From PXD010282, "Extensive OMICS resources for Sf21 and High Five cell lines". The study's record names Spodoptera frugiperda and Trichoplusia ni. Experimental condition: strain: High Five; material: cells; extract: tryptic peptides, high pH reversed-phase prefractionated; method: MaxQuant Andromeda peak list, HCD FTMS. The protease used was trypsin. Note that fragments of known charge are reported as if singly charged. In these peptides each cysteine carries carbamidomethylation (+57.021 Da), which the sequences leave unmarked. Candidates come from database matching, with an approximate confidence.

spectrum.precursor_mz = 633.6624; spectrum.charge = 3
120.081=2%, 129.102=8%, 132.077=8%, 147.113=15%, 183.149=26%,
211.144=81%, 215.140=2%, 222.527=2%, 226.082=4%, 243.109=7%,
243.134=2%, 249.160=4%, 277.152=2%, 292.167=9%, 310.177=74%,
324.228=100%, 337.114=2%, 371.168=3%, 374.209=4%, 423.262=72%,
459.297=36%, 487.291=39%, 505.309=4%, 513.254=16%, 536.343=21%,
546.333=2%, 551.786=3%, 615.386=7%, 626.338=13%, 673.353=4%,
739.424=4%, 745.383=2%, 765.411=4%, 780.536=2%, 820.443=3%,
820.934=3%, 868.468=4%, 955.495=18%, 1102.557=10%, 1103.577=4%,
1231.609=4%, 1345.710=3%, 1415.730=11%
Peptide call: NQQLALEFSELIHNSR
Match probability: 0.99
Close rivals: none in contention
Elemental formula: C82H131N25O27
Precursor mass error: +0.4 ppm
Bonds covered: 10 of 15
Protein's organism: Trichoplusia ni
Order taken from the database: N1-Q2, A5-L6, H13-R16
Explained peaks:
955.495 y8
513.254 y4
626.338 y5
1415.730 y12
1102.557 y9
243.109 b2
868.468 y7
739.424 y6
226.082 b2-NH3
1231.609 y10
551.786 y9(2+)
371.168 b3
120.081 imm(F)